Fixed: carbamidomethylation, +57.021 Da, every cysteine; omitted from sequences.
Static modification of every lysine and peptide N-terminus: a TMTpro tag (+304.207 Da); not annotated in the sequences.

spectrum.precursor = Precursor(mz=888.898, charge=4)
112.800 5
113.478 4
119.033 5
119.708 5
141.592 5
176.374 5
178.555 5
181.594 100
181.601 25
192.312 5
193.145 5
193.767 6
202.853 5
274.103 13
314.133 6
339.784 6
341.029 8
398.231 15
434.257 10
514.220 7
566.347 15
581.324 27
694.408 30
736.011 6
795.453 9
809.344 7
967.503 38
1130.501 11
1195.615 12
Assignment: EFITGDVEPTDAES(ph)AWHSENEEEDK - 0.40; or EFITGDVEPTDAESAWHS(ph)ENEEEDK - 0.30; or EFITGDVEPT(ph)DAESAWHSENEEEDK - 0.15
Protein match: Nucleosome assembly protein 1-like 4 (Nap1l4, Q78ZA7)
Protein positions: 108-132
Organism: Mus musculus
Neutral mass: 3551.563 Da
Annotated peaks under the best match: 274.103 -> int TGD, 314.133 -> int PTD, 434.257 -> b1, 566.347 -> y2, 581.324 -> b2, 694.408 -> b3, 795.453 -> b4, 967.503 -> b6, 1130.501 -> y17-H3PO4^2, 1195.615 -> b8

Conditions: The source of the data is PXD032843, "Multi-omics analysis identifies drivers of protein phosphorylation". Organism(s): Mus musculus. Conditions of this sample: strain: Collaborative Cross strains (mixed in multiplex); material: heart; treatment: fasted 6 hours; extract: Fe-NTA phosphopeptide enrichment; multiplexed samples: male and female mice of 58 Collaborative Cross strains plus pooled reference. Digest: trypsin. Fragmentation was carried out by HCD.